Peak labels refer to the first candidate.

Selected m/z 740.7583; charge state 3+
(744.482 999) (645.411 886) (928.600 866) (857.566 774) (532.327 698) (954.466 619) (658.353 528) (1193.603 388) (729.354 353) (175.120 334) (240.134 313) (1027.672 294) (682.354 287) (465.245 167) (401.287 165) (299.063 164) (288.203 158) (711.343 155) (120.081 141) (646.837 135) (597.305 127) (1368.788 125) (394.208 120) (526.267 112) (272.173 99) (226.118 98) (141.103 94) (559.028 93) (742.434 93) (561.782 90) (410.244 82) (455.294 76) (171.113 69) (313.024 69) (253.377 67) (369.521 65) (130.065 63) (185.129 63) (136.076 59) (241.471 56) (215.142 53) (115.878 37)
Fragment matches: 171.11 (int AV), 175.12 (y1), 185.13 (int AL), 215.14 (b2), 226.12 (int APG), 240.13 (int AAP), 288.20 (y2), 394.21 (int PGAPA), 401.29 (y3), 465.25 (int PGAPAA), 532.33 (y4), 645.41 (y5), 711.34 (b7-H2O), 729.35 (b7), 744.48 (y6), 857.57 (y7), 928.60 (y8), 954.47 (b10), 1027.67 (y9), 1193.60 (b13)
Potential peptides:
* LTGEWAAPGAPAAVALVLMLLR (almost certain)
Mods: none
Formula: C103H170N26O26S
Error: +1.4 ppm
Matched intensity: 74%
Backbone bonds with an ion: 12 of 21
Protein: Tumor suppressor ARF (CDKN2A, Q8N726)
Protein's organism: Homo sapiens
Neutral mass: 2219.253 Da
Stretches of unproven order: L1-T2, G3-A7, P8-A10, P11-A13

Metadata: Biological source: Homo sapiens. Protein digestion was performed with trypsin. Peptide fragmentation: HCD.